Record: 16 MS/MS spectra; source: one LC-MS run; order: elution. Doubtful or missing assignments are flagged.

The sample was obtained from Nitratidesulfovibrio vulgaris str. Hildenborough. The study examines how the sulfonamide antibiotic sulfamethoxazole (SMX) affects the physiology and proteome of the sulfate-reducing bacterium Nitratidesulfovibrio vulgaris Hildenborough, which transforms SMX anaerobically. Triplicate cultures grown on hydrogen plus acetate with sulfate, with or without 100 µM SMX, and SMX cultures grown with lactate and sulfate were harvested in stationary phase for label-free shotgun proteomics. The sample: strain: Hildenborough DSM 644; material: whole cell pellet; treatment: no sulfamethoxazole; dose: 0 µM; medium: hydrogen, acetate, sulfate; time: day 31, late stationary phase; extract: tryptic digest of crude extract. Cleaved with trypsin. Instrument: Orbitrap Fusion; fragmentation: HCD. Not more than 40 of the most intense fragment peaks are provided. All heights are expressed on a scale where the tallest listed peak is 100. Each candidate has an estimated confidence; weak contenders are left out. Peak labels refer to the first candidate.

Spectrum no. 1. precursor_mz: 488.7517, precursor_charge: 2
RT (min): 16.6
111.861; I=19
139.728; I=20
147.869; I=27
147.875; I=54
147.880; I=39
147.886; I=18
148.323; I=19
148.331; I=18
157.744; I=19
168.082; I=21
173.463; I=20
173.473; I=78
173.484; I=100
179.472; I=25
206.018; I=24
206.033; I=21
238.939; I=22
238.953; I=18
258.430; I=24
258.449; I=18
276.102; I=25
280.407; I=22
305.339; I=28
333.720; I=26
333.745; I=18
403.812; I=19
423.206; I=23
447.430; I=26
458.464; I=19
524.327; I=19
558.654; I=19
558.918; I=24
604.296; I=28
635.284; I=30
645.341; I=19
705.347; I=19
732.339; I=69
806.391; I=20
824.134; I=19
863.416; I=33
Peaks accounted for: 604.296 is y6, 705.347 is y7 +T, 806.391 is y8 +T, 863.416 is y9 +G, 423.206 is y9-H2O²⁺
Peptide candidates: {"LGTTGEEAAK": "90%"}

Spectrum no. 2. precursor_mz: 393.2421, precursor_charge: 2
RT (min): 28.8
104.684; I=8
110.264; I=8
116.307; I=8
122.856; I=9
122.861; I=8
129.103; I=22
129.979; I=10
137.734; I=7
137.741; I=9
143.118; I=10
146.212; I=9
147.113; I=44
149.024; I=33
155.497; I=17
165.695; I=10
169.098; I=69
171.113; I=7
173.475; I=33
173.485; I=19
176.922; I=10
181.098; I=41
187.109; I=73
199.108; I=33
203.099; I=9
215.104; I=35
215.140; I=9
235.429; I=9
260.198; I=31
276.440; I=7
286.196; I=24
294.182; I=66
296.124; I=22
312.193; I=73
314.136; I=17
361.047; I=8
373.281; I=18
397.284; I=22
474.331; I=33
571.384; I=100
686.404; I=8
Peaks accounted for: 147.113 is y1 +K, 260.198 is y2 +I, 373.281 is y3 +L, 474.331 is y4 +T, 571.384 is y5 +P, 286.196 is y5²⁺, 686.404 is y6 +D, 215.104 is b2 +VD, 129.103 is y1-H2O, 187.109 is a2, 294.182 is internal PTL-H2O, 296.124 is internal DPT-H2O, 312.193 is internal PTL, 314.136 is internal DPT
Peptide candidates: {"VDPTLIK": "99%"}

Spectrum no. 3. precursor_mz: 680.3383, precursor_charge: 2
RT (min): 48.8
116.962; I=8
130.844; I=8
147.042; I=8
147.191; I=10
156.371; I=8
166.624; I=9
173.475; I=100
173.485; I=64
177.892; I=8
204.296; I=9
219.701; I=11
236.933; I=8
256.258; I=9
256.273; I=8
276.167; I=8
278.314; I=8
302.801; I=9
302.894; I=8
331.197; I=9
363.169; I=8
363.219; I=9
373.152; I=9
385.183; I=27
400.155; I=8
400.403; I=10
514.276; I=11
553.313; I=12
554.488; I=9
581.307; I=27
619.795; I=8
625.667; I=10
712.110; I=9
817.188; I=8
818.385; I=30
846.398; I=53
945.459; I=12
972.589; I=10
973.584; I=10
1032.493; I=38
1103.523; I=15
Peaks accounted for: 276.167 is y2 +TR, 514.276 is y4 +TH, 945.459 is y8, 1032.493 is y9 +S, 846.398 is b8
Peptide candidates: {"VDISVSNMTHTR": "90%"}

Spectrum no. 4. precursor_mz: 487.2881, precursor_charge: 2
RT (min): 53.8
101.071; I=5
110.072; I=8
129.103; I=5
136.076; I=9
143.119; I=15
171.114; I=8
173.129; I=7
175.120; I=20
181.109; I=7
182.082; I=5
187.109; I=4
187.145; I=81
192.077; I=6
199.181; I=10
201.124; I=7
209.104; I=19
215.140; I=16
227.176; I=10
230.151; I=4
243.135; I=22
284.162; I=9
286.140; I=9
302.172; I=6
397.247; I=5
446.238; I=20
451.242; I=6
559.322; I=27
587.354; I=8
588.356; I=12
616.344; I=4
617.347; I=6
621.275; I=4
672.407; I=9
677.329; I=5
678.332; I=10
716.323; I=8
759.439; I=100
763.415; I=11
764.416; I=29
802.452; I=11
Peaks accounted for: 175.120 is y1 +R, 446.238 is y4 +GVD, 559.322 is y5 +L, 672.407 is y6 +I, 759.439 is y7 +S, 215.140 is b2 +TI, 302.172 is b3 +S, 284.162 is b3-H2O, 397.247 is b4-H2O, 187.145 is a2, 143.119 is internal LG-CO, 171.114 is internal LG, 173.129 is internal IS-CO, 199.181 is internal IL-CO, 201.124 is internal IS, 227.176 is internal IL
Peptide candidates: {"TISILGVDR": "99%"}

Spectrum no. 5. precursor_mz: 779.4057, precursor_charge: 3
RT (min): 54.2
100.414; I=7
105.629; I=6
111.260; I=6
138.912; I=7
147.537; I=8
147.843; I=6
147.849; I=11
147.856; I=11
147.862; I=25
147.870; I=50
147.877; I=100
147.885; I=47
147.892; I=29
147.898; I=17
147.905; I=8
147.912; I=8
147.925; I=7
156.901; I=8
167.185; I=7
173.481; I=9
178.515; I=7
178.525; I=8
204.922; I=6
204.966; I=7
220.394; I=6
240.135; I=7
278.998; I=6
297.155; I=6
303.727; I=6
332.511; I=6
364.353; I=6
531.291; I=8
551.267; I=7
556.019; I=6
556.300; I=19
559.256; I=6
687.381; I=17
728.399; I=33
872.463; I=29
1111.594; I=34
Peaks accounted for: 531.291 is y5, 687.381 is y7 +GV, 872.463 is y10 +GGA, 1111.594 is y13 +PAA, 556.300 is y13²⁺, 559.256 is b6-H2O
Peptide candidates: {"FEAAASAPAAGAPLPAAGGAGVSATPR": "60%"}

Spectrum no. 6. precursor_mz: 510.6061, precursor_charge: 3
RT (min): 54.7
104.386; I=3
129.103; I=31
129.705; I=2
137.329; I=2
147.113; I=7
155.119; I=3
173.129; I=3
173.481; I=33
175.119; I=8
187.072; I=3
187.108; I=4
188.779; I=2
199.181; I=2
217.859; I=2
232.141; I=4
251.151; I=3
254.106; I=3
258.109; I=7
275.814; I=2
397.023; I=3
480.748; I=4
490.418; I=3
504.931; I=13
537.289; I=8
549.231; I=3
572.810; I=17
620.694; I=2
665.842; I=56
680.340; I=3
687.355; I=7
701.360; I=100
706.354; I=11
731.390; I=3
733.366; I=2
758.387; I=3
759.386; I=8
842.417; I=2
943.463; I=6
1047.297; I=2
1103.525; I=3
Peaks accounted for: 175.119 is y1 +R, 480.748 is y8²⁺, 537.289 is y9²⁺ +L, 572.810 is y10²⁺ +A, 665.842 is y12²⁺ +GE, 701.360 is y13²⁺ +A, 842.417 is y7-NH3, 943.463 is y8-NH3, 504.931 is prec-NH3³⁺, 187.072 is internal GE, 258.109 is internal AGE
Peptide candidates: {"KAGEALTQAEEARR": "99%"}

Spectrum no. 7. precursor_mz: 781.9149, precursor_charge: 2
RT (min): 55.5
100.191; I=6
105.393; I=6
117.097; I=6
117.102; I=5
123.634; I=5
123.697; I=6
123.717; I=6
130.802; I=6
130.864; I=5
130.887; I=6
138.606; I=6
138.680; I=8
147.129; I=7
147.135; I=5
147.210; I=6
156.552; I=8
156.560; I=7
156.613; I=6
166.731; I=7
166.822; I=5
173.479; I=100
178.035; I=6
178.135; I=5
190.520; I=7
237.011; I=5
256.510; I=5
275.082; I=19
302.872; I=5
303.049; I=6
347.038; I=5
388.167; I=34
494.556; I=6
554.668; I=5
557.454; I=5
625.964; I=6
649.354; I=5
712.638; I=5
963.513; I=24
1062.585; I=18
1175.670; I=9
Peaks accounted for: 649.354 is y7, 963.513 is y10 +SQV, 1062.585 is y11 +V, 1175.670 is y12 +I, 275.082 is b2 +NC(cam), 388.167 is b3 +L
Peptide candidates: {"NC(cam)LIVSQVGISGSTK": "90%"}

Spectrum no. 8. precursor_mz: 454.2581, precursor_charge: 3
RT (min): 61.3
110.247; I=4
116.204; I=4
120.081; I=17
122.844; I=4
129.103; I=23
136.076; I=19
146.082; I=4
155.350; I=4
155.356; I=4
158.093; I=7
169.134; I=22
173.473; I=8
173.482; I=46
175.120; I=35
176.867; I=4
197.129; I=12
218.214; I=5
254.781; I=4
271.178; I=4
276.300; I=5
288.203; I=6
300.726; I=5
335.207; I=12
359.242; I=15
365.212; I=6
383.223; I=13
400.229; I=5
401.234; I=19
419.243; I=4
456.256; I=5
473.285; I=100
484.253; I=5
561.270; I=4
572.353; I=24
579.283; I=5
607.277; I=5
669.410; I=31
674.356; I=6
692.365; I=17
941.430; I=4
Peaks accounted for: 175.120 is y1 +R, 288.203 is y2 +I, 359.242 is y3 +A, 473.285 is y4 +N, 572.353 is y5 +V, 669.410 is y6 +P, 335.207 is y6²⁺, 692.365 is b6, 158.093 is y1-NH3, 271.178 is y2-NH3, 456.256 is y4-NH3, 674.356 is b6-H2O, 169.134 is internal PV-CO, 197.129 is internal PV, 136.076 is immonium Y
Peptide candidates: {"IKEYASPVNAIR": "98%"}

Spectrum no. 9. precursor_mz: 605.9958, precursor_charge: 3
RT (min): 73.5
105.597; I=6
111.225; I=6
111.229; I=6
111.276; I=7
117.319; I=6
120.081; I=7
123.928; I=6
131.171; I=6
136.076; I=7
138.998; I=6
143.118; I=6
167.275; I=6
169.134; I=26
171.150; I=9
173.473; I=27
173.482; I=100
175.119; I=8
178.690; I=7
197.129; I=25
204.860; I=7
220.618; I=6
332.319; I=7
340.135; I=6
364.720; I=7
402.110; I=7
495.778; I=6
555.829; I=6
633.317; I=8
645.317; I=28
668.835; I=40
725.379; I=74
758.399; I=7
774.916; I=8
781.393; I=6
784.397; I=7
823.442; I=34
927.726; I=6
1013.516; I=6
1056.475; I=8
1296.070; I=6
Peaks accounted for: 175.119 is y1 +R, 633.317 is y12²⁺, 668.835 is y13²⁺ +A, 725.379 is y14²⁺ +I, 774.916 is y15²⁺ +V, 823.442 is y16²⁺ +P, 143.118 is a2, 136.076 is immonium Y
Peptide candidates: {"AVPVIAAGGVYSGDDIRR": "90%"}

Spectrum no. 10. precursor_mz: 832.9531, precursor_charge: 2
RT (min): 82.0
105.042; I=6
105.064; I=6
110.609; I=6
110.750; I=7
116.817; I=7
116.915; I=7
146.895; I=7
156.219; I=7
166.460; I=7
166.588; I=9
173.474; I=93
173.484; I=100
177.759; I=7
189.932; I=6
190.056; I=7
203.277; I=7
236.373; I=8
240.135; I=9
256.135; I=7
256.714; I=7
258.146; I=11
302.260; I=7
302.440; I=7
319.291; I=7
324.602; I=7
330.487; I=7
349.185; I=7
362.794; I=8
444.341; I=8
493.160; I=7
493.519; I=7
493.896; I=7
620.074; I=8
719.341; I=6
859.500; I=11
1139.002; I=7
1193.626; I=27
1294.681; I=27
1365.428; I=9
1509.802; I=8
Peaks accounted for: 349.185 is y3 +SSR, 859.500 is y8, 1193.626 is y11 +GNY, 1294.681 is y12 +T, 258.146 is b3 +GSI, 240.135 is b3-H2O
Peptide candidates: {"GSILTGNYGVQLISSR": "90%"}

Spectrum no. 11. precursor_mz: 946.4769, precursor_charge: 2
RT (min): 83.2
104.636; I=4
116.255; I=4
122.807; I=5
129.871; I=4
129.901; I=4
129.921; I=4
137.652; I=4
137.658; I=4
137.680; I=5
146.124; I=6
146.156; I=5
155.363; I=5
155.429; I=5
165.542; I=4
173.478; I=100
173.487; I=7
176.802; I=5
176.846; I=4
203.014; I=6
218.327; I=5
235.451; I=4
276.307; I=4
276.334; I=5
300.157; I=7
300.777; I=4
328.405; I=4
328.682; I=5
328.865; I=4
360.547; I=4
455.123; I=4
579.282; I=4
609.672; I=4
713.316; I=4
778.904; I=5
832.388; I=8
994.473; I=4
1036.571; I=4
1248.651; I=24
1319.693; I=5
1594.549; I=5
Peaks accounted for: 1036.571 is y9, 1248.651 is y11 +PD, 1319.693 is y12 +A, 300.157 is b3 +ADI
Peptide candidates: {"ADILC(cam)APDIESGNILYK": "90%"}

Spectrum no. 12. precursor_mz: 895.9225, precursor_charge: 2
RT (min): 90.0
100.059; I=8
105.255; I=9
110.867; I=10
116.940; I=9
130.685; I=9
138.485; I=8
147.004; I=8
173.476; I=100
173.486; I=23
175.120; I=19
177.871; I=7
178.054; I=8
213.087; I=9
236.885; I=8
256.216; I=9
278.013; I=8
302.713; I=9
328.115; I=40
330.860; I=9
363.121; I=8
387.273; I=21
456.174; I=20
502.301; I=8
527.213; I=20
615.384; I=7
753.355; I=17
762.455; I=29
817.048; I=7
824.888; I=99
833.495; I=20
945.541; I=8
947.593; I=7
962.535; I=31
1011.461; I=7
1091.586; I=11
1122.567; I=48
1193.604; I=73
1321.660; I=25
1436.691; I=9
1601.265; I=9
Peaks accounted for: 175.120 is y1 +R, 387.273 is y3 +LV, 502.301 is y4 +D, 615.384 is y5 +L, 762.455 is y6 +F, 833.495 is y7 +A, 962.535 is y8 +E, 1122.567 is y9 +C(cam), 1193.604 is y10 +A, 1321.660 is y12 +GA, 1436.691 is y13 +D, 824.888 is y15²⁺ +PD, 527.213 is b6, 213.087 is internal PD, 328.115 is internal PDD, 456.174 is internal PDDGA
Peptide candidates: {"AAPDDGAAC(cam)EAFLDLVR": "99%"}

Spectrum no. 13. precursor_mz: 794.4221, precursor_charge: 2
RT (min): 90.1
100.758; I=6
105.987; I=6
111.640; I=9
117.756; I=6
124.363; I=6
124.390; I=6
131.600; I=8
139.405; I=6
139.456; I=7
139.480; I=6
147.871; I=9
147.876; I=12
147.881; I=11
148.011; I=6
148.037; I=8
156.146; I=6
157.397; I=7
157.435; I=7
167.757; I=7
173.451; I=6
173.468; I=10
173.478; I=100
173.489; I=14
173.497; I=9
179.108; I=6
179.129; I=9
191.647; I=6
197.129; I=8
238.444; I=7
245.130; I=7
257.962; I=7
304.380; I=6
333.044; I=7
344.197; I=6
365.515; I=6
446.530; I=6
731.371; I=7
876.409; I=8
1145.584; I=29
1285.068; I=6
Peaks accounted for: 731.371 is y7, 1145.584 is y11, 245.130 is b2 +FP, 344.197 is b3 +V
Peptide candidates: {"FPVVSDLVLSPDGSR": "90%"}

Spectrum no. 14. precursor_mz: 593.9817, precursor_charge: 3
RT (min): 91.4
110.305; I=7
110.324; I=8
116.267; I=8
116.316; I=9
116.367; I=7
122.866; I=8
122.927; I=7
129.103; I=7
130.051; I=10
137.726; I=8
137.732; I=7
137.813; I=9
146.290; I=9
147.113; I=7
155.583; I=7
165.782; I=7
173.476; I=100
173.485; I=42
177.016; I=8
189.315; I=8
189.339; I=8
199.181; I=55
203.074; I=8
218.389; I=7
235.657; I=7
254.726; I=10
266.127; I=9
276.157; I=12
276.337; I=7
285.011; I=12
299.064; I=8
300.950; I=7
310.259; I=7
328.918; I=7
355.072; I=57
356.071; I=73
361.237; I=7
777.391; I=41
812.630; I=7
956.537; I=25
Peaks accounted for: 147.113 is y1 +K, 276.157 is y2 +E, 956.537 is y8, 777.391 is y13²⁺, 129.103 is y1-H2O, 199.181 is a2
Peptide candidates: {"LIC(cam)ATHQPLEELVEK": "90%"}

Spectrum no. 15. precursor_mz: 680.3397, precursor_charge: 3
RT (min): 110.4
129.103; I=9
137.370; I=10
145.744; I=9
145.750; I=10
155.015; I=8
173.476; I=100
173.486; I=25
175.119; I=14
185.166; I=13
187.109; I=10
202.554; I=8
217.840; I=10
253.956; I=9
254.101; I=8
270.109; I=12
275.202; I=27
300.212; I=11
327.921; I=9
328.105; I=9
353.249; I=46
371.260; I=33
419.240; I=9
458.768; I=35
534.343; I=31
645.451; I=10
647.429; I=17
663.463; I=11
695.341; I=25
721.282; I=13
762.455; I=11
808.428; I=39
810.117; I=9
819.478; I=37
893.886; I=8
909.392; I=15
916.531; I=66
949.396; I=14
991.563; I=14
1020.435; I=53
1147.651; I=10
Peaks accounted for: 175.119 is y1 +R, 534.343 is y4 +FVI, 647.429 is y5 +L, 762.455 is y6 +D, 819.478 is y7 +G, 916.531 is y8 +P, 458.768 is y8²⁺, 187.109 is a2, 270.109 is internal PGD, 419.240 is internal PAHL
Peptide candidates: {"VDPAHLTDC(cam)NPGDLFVIR": "90%"}

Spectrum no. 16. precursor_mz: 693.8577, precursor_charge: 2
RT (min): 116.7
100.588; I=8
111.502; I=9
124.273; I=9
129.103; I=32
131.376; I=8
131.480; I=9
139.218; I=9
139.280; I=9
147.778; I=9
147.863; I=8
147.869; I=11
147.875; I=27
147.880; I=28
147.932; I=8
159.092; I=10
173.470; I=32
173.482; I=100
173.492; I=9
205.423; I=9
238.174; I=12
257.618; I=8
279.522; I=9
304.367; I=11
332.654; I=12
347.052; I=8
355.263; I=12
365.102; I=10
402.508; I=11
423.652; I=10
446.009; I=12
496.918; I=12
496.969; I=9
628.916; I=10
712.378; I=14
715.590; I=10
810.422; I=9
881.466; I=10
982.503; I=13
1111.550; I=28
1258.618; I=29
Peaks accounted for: 810.422 is y6, 881.466 is y7 +A, 982.503 is y8 +T, 1111.550 is y9 +E, 1258.618 is y10 +F
Peptide candidates: {"KFETAMLDYLR": "90%"}